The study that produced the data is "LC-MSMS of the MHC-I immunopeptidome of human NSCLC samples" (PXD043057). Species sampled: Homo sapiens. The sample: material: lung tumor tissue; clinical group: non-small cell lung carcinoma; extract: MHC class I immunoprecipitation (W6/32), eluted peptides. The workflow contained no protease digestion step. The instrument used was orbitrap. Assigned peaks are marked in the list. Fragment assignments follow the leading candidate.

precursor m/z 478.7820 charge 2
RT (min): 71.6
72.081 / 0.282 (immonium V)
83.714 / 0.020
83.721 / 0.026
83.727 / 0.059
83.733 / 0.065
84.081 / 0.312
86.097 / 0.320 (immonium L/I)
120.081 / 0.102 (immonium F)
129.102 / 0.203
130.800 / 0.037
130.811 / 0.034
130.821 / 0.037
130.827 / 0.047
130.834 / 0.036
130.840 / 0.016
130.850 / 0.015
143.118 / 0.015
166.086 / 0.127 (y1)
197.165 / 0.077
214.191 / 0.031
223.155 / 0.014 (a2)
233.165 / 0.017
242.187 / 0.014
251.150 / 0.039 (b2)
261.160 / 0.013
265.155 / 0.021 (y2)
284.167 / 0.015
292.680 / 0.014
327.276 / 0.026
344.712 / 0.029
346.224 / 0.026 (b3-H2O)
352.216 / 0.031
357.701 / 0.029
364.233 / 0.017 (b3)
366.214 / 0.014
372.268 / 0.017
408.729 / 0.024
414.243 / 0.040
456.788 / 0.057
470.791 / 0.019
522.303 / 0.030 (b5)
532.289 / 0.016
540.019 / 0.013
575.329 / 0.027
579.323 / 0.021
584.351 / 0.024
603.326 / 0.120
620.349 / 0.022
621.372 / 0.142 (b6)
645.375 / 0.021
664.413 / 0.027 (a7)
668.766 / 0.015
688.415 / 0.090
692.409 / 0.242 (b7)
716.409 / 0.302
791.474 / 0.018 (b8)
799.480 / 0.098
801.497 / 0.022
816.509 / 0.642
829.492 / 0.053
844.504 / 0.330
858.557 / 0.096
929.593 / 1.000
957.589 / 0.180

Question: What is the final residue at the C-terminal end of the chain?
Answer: Phenylalanine, i.e. F.

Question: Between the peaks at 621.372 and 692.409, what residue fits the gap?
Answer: Gap of 71.037 observed, consistent with residue mass 71.037 for alanine (A).

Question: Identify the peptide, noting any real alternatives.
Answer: {"HIITGVAVF": 0.99}